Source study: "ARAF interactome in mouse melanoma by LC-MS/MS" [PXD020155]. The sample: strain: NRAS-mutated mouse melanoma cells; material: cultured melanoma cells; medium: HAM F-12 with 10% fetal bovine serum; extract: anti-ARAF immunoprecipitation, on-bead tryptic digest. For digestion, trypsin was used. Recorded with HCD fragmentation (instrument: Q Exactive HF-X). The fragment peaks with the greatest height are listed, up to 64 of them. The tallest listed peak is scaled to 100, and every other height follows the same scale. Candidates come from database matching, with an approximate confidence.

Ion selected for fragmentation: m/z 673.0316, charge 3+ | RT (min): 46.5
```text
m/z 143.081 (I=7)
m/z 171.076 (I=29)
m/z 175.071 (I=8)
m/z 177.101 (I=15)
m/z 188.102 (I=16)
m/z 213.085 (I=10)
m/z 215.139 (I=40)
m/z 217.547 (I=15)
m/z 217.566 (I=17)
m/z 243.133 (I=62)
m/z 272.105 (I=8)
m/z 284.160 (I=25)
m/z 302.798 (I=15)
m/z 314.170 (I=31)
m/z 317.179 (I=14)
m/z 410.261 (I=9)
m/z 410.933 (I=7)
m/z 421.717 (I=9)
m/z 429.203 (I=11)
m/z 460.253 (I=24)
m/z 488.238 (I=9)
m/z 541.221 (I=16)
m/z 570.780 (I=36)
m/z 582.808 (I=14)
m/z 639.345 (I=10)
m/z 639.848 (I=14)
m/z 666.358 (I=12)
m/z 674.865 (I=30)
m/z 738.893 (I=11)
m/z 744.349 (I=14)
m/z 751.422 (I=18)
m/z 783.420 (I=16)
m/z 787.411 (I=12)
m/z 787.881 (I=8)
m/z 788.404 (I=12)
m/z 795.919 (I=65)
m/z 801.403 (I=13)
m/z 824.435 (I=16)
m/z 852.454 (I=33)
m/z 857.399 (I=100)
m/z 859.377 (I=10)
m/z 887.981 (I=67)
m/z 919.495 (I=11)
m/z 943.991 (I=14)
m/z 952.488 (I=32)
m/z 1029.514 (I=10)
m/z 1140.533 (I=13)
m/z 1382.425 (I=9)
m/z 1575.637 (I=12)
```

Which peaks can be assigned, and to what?
a2: 215.139
b2: 243.133
b3: 314.170
y9^2: 582.808
y10^2: 639.345
y10^2 iso1: 639.848
y11-17^2: 666.358
y11^2: 674.865
y12^2: 738.893
y13-17^2: 787.411
y13^2: 795.919
y14^2: 852.454
y15^2: 887.981
y16-17^2: 943.991
y16^2: 952.488

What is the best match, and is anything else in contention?
IEAINQAIANEYEVRRK
Reliability: 99%

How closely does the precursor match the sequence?
The calculated m/z is 673.0324, so the error is -1.1 ppm.

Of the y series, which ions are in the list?
y9, y10, y11, y12, y13, y14, y15 and y16.

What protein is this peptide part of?
Protein FAM98A (Fam98a, Q3TJZ6), residues 204 to 220.

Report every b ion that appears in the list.
b2 and b3.